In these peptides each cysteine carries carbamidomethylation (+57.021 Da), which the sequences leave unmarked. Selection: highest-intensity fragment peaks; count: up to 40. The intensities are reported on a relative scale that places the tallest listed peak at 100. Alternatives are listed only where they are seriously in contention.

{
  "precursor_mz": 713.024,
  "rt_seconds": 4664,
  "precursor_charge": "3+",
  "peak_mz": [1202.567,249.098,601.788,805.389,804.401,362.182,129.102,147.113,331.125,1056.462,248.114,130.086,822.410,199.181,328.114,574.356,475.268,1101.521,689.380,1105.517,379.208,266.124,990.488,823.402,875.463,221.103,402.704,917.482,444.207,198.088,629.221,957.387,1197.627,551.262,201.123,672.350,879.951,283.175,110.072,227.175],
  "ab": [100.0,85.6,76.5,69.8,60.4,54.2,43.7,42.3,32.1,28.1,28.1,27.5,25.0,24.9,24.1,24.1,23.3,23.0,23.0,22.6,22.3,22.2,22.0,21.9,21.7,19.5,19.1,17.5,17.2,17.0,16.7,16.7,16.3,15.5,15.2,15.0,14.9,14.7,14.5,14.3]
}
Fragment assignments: 147.11 -> y1, 574.36 -> y5, 689.38 -> y6, 875.46 -> y7, 990.49 -> y8, 1105.52 -> y9, 1202.57 -> y10, 601.79 -> y10^2+, 266.12 -> b2, 379.21 -> b3, 822.41 -> b7, 129.10 -> y1-18, 130.09 -> y1-17, 672.35 -> y6-17, 248.11 -> b2-18, 249.10 -> b2-17, 362.18 -> b3-17, 475.27 -> b4-17, 804.40 -> b7-18, 805.39 -> b7-17, 402.70 -> b7-18^2+, 917.48 -> b8-18, 199.18 -> int. LL-28, 201.12 -> int. LS, 227.18 -> int. LL, 328.11 -> int. PDD, 331.13 -> int. SQD, 444.21 -> int. LSQD, 629.22 -> int. PDDWD, 110.07 -> H immonium
Hits: {"QHLLSQDLPDDWDKEAVK": "99%"}
Modifications: none; Elemental formula: C94H145N25O32; Protein match: Protein disulfide-isomerase (GEV33_011482, A0A8J6HC11); Organism: Tenebrio molitor; Residues whose order the peaks leave open: Q1-H2, L4-D7, K14-V17

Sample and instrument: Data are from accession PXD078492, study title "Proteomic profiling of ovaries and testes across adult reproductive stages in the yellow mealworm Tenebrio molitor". Sample organism: Tenebrio molitor. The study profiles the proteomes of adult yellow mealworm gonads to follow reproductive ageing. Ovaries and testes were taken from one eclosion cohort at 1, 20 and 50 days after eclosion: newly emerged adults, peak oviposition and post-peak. Sample details: material: ovary; time: 1 days post-eclosion. Proteins were subjected to digestion with trypsin. Fragment spectra were generated by HCD and measured on Q Exactive HF.